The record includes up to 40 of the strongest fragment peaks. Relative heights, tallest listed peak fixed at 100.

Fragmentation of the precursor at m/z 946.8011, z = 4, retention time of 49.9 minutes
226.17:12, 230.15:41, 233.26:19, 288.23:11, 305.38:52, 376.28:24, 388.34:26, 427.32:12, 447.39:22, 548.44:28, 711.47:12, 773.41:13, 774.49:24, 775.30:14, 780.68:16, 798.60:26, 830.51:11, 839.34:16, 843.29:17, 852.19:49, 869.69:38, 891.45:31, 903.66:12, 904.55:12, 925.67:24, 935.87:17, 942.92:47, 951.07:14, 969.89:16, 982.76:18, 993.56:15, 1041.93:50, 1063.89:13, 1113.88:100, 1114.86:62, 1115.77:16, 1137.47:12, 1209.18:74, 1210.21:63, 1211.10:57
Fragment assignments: 774.49 y7, 903.66 y8, 1113.88 y10, 942.92 y14²⁺, 993.56 y15²⁺, 1041.93 y16²⁺, 839.34 y17³⁺, 1137.47 y26³⁺, 376.28 b1, 447.39 b2, 548.44 b3, 711.47 b4, 798.60 b5, 869.69 b6, 982.76 b7, 852.19 b11²⁺, 951.07 b13²⁺, 1063.89 b15²⁺, 891.45 b17³⁺, 780.68 b5-H2O, 775.30 y7 iso1, 1114.86 y10 iso1
Match: (tmtpro)-AATYSALNSSK(tmtpro)PTPQLK(tmtpro)PIESSILAQR (prob. 0.99)
Modifications: a TMTpro tag on the N-terminus, a TMTpro tag on K11 and a TMTpro tag on K17; Elemental formula: C150[13C]21H286N38[15N]6O50; Monoisotopic mass: 3783.1716 Da; Error: +1.0 ppm; Intensity explained: 57%; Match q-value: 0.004; Cleavage: one end was not made by the enzyme; Stretches of unproven order: N8-S10, P14-Q15, L16-K17, P18-I19, S21-R27

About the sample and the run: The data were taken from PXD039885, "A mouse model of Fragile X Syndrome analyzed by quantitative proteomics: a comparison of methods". The analysed material came from Mus musculus. The sample: material: cerebellum; tmt mix: wild type and Fmr1 knockout. Proteins were cut into peptides with trypsin. Acquisition: HCD on Orbitrap Eclipse. Fragment m/z values are accurate only to about 0.5.